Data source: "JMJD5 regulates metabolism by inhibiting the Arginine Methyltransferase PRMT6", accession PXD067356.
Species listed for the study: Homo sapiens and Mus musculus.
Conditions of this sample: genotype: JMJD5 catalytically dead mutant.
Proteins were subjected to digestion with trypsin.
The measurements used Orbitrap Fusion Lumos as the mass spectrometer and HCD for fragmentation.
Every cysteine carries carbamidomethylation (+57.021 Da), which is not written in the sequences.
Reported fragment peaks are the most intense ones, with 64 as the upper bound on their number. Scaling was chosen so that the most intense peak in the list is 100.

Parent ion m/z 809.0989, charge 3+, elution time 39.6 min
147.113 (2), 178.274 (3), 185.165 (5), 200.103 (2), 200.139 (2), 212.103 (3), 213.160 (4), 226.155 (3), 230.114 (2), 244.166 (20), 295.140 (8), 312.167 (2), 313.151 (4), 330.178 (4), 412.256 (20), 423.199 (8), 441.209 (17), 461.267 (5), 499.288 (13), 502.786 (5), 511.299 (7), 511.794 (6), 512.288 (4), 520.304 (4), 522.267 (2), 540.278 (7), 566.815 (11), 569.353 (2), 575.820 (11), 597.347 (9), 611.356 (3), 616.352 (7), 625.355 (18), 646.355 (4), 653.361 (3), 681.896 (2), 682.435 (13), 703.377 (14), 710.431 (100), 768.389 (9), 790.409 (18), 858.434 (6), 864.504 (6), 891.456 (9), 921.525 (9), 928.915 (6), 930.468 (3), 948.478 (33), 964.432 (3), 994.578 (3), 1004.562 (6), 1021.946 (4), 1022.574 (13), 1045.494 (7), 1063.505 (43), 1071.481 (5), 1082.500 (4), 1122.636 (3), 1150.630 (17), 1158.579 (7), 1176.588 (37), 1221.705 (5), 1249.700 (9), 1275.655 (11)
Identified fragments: 147.11 -> y1, 244.17 -> y2, 412.26 -> y4, 499.29 -> y5, 646.36 -> y6, 703.38 -> y7, 790.41 -> y8, 891.46 -> y9, 948.48 -> y10, 1063.51 -> y11, 1176.59 -> y12, 1275.66 -> y13, 858.43 -> y18++, 200.10 -> b2, 597.35 -> b6, 710.43 -> b7, 864.50 -> b9, 921.53 -> b10, 461.27 -> b10++, 1022.57 -> b11, 511.79 -> b11++, 1150.63 -> b12, 575.82 -> b12++, 1249.70 -> b13, 625.36 -> b13++, 681.90 -> b14++, 226.16 -> y2-H2O, 930.47 -> y10-H2O, 1045.49 -> y11-H2O, 1158.58 -> y12-H2O, 1004.56 -> b11-H2O, 502.79 -> b11-H2O++, 566.82 -> b12-H2O++, 616.35 -> b13-H2O++, 569.35 -> a6, 682.44 -> a7, 994.58 -> a11, 1122.64 -> a12, 1221.71 -> a13, 185.17 -> internal-VL-CO, 212.10 -> internal-PGG, 213.16 -> internal-VL, 230.11 -> internal-TQ, 313.15 -> internal-PGGT, 441.21 -> internal-PGGTQ, 540.28 -> internal-PGGTQV
Proposed sequence: AQARGLLPGGTQVLDGTSGFSPAPK (confidence 99%)
Theoretical neutral mass: 2424.2761 Da | Share of listed intensity explained: 87% | Backbone bonds with an ion: 18 of 24 | Source protein: Cyclin-L2 (CCNL2, Q96S94) | Species: Homo sapiens | Residues whose order the peaks leave open: A1-Q2, A3-L6, P8-G9, P22-A23